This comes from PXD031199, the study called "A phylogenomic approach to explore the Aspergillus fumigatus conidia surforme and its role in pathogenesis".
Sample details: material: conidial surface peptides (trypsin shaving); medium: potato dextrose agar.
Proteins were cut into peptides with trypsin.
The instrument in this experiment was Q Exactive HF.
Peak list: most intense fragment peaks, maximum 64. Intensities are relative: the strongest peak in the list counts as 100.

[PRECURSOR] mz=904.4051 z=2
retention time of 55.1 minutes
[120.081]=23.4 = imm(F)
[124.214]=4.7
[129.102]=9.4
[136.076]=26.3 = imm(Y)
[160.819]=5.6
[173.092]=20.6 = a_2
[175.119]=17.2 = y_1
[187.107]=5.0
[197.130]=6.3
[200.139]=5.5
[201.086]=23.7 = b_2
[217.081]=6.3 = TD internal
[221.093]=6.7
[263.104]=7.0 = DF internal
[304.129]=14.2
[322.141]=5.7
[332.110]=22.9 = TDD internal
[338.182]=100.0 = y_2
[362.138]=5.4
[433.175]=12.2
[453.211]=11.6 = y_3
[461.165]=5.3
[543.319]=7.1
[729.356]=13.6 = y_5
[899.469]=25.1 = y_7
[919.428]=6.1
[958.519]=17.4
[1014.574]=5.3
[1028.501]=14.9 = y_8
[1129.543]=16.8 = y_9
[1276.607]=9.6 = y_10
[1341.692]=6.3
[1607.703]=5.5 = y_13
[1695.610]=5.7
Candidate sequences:
1. AETDDFTEGLYIDYR | 0.99
Mods: none | Monoisotopic mass: 1806.7948 Da | Bond coverage: 9 of 14 | Cleavage: one end was not made by the enzyme | Order not shown by the fragments: A1-E2, T3-D5, G9-L10, Y11-I12